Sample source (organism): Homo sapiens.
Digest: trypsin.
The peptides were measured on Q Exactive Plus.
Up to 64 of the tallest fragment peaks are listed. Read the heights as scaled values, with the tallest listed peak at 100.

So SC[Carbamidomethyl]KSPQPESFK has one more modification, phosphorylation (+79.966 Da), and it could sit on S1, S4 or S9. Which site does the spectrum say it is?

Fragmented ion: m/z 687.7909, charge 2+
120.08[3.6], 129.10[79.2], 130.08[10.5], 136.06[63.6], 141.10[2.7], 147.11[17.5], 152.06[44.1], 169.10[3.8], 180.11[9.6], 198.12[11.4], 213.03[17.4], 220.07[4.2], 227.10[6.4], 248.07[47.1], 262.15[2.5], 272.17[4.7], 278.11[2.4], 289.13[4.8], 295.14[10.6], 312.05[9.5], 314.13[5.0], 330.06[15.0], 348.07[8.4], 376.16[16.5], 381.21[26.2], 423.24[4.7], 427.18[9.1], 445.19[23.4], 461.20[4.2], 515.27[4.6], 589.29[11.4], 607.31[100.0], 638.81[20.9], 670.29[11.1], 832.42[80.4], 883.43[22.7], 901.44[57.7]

There is a fit between b2 at 248.07 and b3 at 376.16 and S4, and none between b2 at 248.07 and b3 at 376.16 and S1. With the modification on S4 there is a fit to y3 at 381.21, y5 at 607.31 and y7 at 832.42; with it on S9 there is not. S4 is the modified position, so the peptide reads SC[Carbamidomethyl]KS[Phospho]PQPESFK.

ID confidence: secure, 99%
Peaks accounted for: [(120.08, "imm. F"), (129.10, "y1-18"), (130.08, "y1-17"), (147.11, "y1"), (220.07, "a2"), (227.10, "int PE"), (248.07, "b2"), (289.13, "int C[Carbamidomethyl]K"), (314.13, "int PES"), (376.16, "b3"), (381.21, "y3"), (445.19, "b4-98"), (461.20, "int PESF"), (515.27, "y9-98^2"), (589.29, "y5-18"), (607.31, "y5"), (638.81, "precursor-98^2"), (670.29, "b6-98"), (832.42, "y7"), (901.44, "y8-98")]